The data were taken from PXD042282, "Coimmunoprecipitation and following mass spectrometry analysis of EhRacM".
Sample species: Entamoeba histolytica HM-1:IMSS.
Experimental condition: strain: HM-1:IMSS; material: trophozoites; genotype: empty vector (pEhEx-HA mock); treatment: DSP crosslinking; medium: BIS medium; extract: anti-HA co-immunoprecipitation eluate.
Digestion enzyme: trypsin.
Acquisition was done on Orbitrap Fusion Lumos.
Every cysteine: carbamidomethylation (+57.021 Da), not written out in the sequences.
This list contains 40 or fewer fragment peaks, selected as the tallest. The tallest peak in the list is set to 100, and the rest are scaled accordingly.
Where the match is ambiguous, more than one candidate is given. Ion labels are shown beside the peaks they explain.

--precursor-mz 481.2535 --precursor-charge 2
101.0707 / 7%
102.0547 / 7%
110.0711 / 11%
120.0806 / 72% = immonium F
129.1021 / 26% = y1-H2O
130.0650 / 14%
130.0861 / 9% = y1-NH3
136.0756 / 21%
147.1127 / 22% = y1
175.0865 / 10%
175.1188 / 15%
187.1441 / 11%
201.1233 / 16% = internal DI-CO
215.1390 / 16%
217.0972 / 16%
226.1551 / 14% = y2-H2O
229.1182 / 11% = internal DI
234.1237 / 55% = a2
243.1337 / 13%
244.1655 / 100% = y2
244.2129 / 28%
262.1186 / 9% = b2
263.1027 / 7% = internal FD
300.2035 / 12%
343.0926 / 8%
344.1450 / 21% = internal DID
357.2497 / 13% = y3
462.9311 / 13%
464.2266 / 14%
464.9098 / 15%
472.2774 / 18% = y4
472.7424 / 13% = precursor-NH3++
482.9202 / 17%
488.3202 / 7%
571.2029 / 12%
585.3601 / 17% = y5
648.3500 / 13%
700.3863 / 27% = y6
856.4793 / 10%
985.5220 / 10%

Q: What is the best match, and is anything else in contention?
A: NFDIDIPK - 99%

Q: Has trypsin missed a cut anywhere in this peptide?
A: None.

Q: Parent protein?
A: Uncharacterized protein (EHI_182570, C4LV38), residues 270 to 277.

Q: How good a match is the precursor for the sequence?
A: The theoretical m/z is 481.2531, which gives an error of +0.8 ppm.